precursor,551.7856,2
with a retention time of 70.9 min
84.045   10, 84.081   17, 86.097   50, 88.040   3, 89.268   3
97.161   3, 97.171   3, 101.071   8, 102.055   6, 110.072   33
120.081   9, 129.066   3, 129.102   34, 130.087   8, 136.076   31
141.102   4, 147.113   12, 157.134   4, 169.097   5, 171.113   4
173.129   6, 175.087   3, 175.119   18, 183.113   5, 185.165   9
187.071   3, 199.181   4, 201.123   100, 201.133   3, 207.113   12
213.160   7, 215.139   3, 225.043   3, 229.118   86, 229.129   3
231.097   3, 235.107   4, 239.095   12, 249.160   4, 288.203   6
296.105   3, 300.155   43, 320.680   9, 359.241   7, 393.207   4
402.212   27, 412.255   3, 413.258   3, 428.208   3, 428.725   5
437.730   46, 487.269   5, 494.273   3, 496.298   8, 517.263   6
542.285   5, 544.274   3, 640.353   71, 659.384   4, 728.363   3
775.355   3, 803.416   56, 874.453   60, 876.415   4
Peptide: DLAYSGHALR, 0.99
PTMs: none
Monoisotopic mass: 1101.5567 Da
Explained intensity: 73%
Bonds covered: 8 of 9
Measured neutral mass: 1101.557 Da
Peak labels: 86.097 -> immonium L/I; 88.040 -> a1; 110.072 -> immonium H; 136.076 -> immonium Y; 175.119 -> y1; 201.123 -> a2; 207.113 -> internal AY-CO; 229.118 -> b2; 235.107 -> internal AY; 288.203 -> y2; 300.155 -> b3; 320.680 -> y6++; 359.241 -> y3; 393.207 -> y7-H2O++; 402.212 -> y7++; 428.725 -> y8-H2O++; 437.730 -> y8++; 494.273 -> y9++; 496.298 -> y4; 640.353 -> y6; 803.416 -> y7; 874.453 -> y8

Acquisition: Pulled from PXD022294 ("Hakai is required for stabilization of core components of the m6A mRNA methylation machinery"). The sample was sourced from Drosophila melanogaster. The sample: strain: S2R+; material: cells; genotype: control knockdown (lacZ dsRNA). Protease used: trypsin. MS/MS on Q Exactive Plus, fragmentation by HCD.